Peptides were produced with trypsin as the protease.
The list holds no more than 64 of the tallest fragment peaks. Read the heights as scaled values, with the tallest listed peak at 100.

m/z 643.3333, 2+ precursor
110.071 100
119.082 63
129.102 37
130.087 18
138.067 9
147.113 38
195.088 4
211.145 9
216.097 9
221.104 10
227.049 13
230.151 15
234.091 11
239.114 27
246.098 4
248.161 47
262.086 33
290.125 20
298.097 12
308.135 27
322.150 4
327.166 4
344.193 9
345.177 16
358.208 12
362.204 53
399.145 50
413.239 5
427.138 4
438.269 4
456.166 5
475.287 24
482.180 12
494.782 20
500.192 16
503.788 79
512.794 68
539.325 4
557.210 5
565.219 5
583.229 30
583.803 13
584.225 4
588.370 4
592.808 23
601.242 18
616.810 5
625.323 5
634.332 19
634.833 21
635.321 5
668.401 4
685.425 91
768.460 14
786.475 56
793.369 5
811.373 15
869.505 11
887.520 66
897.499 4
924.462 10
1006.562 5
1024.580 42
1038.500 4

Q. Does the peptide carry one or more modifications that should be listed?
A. Yes, it bears carbamidomethylation on C2.

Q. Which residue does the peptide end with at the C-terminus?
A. Lysine [K].

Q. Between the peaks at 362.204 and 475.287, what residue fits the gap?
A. With a residue mass of 113.084, leucine or isoleucine (L/I) matches the gap of 113.083.

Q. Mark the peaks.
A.
147.113  y1
248.161  y2
362.204  y3
475.287  y4
588.370  y5
685.425  y6
786.475  y7
887.520  y8
1024.580  y9
512.794  y9^2
592.808  y10^2
262.086  b2
399.145  b3
500.192  b4
601.242  b5
811.373  b7
924.462  b8
1038.500  b9
129.102  y1-H2O
130.087  y1-NH3
230.151  y2-H2O
344.193  y3-H2O
345.177  y3-NH3
668.401  y6-NH3
768.460  y7-H2O
869.505  y8-H2O
1006.562  y9-H2O
503.788  y9-H2O^2
583.803  y10-H2O^2
482.180  b4-H2O
583.229  b5-H2O
793.369  b7-H2O
234.091  a2
634.332  p-H2O^2
211.145  PL internal
216.097  NT internal
221.104  HT-H2O internal
239.114  HT internal
298.097  C(cam)H internal
413.239  TTPL internal
438.269  PLLN internal
110.071  imm H
634.833  p-H2O^2 iso1

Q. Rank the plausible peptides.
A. TC(cam)HTTPLLNTK (99%)

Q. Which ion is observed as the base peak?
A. m/z 110.071, ion imm H, the immonium ion of histidine.